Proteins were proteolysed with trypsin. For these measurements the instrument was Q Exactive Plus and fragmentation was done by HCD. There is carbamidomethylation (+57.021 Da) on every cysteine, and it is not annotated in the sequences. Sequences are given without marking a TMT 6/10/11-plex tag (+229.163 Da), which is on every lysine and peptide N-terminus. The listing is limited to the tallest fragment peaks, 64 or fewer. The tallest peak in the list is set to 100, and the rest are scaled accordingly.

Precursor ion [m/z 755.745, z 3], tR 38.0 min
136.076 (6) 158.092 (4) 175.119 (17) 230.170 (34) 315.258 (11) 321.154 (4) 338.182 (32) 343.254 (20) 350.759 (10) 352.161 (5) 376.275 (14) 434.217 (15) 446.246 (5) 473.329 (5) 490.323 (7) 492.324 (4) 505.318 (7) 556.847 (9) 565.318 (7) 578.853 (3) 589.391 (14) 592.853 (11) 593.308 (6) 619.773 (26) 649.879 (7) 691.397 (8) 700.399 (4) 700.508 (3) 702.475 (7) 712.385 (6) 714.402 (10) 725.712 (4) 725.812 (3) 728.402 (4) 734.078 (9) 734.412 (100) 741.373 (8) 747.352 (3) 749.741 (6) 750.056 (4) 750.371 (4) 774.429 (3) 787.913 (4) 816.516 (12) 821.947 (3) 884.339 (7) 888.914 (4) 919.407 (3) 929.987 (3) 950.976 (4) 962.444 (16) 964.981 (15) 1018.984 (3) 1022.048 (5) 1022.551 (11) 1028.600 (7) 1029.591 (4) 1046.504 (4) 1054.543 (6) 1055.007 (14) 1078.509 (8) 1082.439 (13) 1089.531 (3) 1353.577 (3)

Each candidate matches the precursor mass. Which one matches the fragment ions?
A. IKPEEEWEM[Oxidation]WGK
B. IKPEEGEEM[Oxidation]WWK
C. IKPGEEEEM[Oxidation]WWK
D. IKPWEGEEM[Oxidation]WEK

Selected: D, IKPWEGEEM[Oxidation]WEK. Matched b and y ion counts: 5 for A, 5 for B, 6 for C and 11 for D.

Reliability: 99%
What each peak is: y_1 at 376.275, y_2 at 505.318, y_3 at 691.397, b_1 at 343.254, b_2 at 700.508, b_2++ at 350.759, b_4++ at 492.324, b_5++ at 556.847, b_7++ at 649.879, b_8++ at 714.402, b_9++ at 787.913, y_4-CH4SO at 774.429, y_6-H2O at 1078.509, a_1 at 315.258, precursor-CH4SO+++ at 734.412, precursor-H2O+++ at 749.741, whole tag at 230.170